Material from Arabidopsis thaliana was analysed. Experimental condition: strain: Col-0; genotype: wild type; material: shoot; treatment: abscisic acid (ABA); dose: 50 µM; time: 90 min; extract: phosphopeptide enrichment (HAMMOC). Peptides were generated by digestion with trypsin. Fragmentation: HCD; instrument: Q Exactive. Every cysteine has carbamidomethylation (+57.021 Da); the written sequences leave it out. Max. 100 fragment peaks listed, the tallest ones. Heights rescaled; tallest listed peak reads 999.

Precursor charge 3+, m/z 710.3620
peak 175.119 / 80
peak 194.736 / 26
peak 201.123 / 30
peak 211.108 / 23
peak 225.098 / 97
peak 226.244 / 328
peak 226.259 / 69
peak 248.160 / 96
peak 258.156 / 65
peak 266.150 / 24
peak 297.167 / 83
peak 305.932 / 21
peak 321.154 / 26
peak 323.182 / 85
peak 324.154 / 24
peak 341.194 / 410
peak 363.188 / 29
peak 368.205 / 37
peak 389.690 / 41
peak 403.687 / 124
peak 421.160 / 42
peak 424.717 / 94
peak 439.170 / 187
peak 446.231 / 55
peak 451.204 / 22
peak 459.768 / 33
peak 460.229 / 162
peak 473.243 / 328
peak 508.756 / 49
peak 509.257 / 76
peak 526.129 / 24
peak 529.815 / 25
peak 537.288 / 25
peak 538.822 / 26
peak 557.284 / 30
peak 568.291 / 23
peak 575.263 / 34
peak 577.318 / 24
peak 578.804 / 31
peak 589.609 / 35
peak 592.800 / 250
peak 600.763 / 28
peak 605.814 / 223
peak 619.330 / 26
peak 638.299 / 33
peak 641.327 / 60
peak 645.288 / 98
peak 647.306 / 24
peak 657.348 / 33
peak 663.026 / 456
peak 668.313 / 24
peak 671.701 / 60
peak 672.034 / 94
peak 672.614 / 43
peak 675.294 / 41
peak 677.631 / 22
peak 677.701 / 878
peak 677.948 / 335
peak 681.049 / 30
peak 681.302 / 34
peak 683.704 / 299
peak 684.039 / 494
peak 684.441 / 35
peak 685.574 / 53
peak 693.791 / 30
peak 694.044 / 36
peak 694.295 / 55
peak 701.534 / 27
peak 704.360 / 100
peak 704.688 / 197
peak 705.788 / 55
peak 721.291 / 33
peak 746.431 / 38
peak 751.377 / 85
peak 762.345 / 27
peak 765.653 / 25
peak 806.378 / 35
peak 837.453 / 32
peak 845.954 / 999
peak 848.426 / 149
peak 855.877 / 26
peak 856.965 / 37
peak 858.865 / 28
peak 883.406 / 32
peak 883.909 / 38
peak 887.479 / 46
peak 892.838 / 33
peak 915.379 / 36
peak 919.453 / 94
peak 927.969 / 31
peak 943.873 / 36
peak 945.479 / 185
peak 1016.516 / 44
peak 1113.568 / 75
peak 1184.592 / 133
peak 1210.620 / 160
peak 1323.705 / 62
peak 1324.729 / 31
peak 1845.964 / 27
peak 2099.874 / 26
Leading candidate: RTT(ph)PNRLPPAPPPTGSAYR (confidence 0.99)
PTMs: phosphorylation on T3
Elemental formula: C90H146N29O29P
Precursor mass error: +2.9 ppm
Precursor neutral mass: 2128.064 Da
Residues the ladder does not order: R1-T2, P4-R6, P13-Y18
Fragment annotation: 175.119: y1 | 258.156: b2 | 266.150: int. PPA | 321.154: y2-NH3 | 341.194: b3-H3PO4 | 368.205: int. PNR | 403.687: b6 2+ | 421.160: b3-H2O | 424.717: y8 2+ | 439.170: b3 | 459.768: b8-H3PO4 2+ | 460.229: b7 2+ | 473.243: y9 2+ | 508.756: b8 2+ | 557.284: b9 2+ | 592.800: b10 2+ | 605.814: y12 2+ | 641.327: b11 2+ | 677.701: prec-H3PO4 3+ | 704.360: prec-H2O 3+ | 704.688: prec-NH3 3+ | 751.377: y7 | 845.954: y16 2+ | 848.426: y8 | 887.479: y17-H3PO4 2+ | 919.453: b7 | 945.479: y9 | 1184.592: b10 | 1210.620: y12 | 1323.705: y13